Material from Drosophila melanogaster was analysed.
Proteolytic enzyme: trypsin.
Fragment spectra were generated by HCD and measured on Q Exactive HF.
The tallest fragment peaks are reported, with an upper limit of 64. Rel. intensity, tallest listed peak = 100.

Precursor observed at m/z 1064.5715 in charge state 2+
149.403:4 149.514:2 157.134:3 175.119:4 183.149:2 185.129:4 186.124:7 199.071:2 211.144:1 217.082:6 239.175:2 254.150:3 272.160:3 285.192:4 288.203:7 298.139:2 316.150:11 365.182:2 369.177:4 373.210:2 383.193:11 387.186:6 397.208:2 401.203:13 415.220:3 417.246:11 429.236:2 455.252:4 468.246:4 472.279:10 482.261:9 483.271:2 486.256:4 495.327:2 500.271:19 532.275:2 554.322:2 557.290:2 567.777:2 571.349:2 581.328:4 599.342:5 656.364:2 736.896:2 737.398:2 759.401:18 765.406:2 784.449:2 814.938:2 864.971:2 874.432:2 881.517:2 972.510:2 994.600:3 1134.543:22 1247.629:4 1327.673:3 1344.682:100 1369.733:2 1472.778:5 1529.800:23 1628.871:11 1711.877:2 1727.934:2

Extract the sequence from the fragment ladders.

Neutral precursor mass: 2127.128 Da, from m/z 1064.5715 at charge 2+.

y series read C-terminus first; origin at water plus a proton (19.018):
y1 175.119: +156.101 = R
y2 288.203: +113.084 = L/I
y3 417.246: +129.043 = E
y4 532.275: +115.029 = D
y6 759.401: +227.126 = perhaps A + R, or L/I + N, or Q + V (order unknown)
y7 874.432: +115.031 = D
y9 1134.543: +260.111 = perhaps L/I + M(+15.99), or P + Y (order unknown)
y10 1247.629: +113.086 = L/I
y11 1344.682: +97.053 = P
y12 1472.778: +128.096 = K
y13 1529.800: +57.022 = G
y14 1628.871: +99.071 = V
y15 1727.934: +99.063 = V
Beyond the last y ion, up to the whole peptide (MH+): 400.20 = a stretch of undetermined residues

b series, N-terminal residue first, counted from a proton (1.007):
b2 185.129: +184.122 = perhaps A + L/I (order unknown)
b3 272.160: +87.031 = S
b4 401.203: +129.043 = E
b5 500.271: +99.068 = V
b6 599.342: +99.071 = V
b7 656.364: +57.022 = G
b8 784.449: +128.085 = K
b9 881.517: +97.068 = P
b10 994.600: +113.083 = L/I
b ion 1369.733: +375.133 = a stretch of undetermined residues
b ion 1711.877: +342.144 = a stretch of undetermined residues
End of the b ladder to MH+ - H2O: 398.25 = a stretch of undetermined residues

Reading, N- to C-terminus: [184.122]SEVVGKPL[260.111]D[227.126]DELR (unresolved stretches are given as masses). Each L may be isoleucine.

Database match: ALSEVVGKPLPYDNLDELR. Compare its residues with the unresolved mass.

- AL: calculated 184.121, observed 184.122
- PY: calculated 260.116, observed 260.111
- NL: calculated 227.127, observed 227.126
The peptide's calculated mass is 2127.121 Da.

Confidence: confident, 99%
Annotation: 157.134 = a2 | 175.119 = y1 | 183.149 = int PL-CO | 185.129 = b2 | 186.124 = int GK | 199.071 = int SE-H2O | 211.144 = int PL | 217.082 = int SE | 254.150 = b3-H2O | 272.160 = b3 | 285.192 = int VGK | 288.203 = y2 | 298.139 = int SEV-H2O | 316.150 = int SEV | 373.210 = a4 | 383.193 = b4-H2O | 401.203 = b4 | 415.220 = int SEVV | 417.246 = y3 | 429.236 = int LSEV | 472.279 = a5 | 482.261 = b5-H2O | 500.271 = b5 | 532.275 = y4 | 567.777 = y9²⁺ | 571.349 = a6 | 581.328 = b6-H2O | 599.342 = b6 | 656.364 = b7 | 736.896 = y12²⁺ | 737.398 = y12²⁺ M+1 | 759.401 = y6 | 765.406 = y13²⁺ | 784.449 = b8 | 814.938 = y14²⁺ | 874.432 = y7 | 881.517 = b9 | 972.510 = y17²⁺ | 994.600 = b10 | 1134.543 = y9 | 1247.629 = y10 | 1327.673 = y11-NH3 | 1344.682 = y11 | 1369.733 = b13 | 1472.778 = y12 | 1529.800 = y13 | 1628.871 = y14 | 1711.877 = b16 | 1727.934 = y15